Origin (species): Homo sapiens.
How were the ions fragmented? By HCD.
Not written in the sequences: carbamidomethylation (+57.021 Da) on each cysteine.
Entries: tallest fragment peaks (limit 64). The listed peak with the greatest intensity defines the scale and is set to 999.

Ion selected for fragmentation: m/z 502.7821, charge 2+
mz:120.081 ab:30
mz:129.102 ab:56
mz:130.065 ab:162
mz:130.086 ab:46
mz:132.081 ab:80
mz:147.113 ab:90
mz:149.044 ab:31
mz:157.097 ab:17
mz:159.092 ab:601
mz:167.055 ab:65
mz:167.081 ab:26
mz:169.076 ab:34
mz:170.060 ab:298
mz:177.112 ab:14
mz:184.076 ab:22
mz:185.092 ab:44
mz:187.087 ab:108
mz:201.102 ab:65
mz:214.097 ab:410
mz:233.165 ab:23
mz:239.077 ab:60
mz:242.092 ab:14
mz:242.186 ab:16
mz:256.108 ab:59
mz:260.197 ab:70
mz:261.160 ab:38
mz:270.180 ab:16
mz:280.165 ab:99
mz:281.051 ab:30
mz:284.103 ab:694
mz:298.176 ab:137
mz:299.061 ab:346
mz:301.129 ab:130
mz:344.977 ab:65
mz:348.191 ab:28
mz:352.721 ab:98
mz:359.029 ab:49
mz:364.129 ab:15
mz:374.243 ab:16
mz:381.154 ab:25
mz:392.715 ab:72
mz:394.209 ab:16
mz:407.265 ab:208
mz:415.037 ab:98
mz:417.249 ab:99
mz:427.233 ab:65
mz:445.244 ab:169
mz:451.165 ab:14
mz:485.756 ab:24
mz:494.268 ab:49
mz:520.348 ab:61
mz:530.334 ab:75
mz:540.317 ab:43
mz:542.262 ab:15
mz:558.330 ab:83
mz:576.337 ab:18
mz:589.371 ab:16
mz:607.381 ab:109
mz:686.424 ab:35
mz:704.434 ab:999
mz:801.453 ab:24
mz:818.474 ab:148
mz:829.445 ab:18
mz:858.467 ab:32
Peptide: WNPSIFLK (0.99)
Calculated monoisotopic mass: 1003.5491 Da; Error: +0.5 ppm; Protein match: tRNA-dihydrouridine(20) synthase [NAD(P)+]-like (DUS2, Q9NX74); Observed mass: 1003.550 Da
Peak labels: 120.081 -> immonium F | 129.102 -> y1-H2O | 130.086 -> y1-NH3 | 147.113 -> y1 | 157.097 -> int(PS-CO) | 159.092 -> immonium W | 167.081 -> int(PS-H2O) | 185.092 -> int(PS) | 233.165 -> int(IF-CO) | 242.186 -> y2-H2O | 260.197 -> y2 | 261.160 -> int(IF) | 280.165 -> int(PSI-H2O) | 284.103 -> b2-NH3 | 298.176 -> int(PSI) | 301.129 -> b2 | 348.191 -> int(SIF) | 352.721 -> y6++ | 374.243 -> int(IFL) | 381.154 -> b3-NH3 | 407.265 -> y3 | 445.244 -> int(PSIF) | 494.268 -> p-NH3++ | 520.348 -> y4 | 558.330 -> int(PSIFL) | 589.371 -> y5-H2O | 607.381 -> y5 | 686.424 -> y6-H2O | 704.434 -> y6 | 801.453 -> y7-NH3 | 818.474 -> y7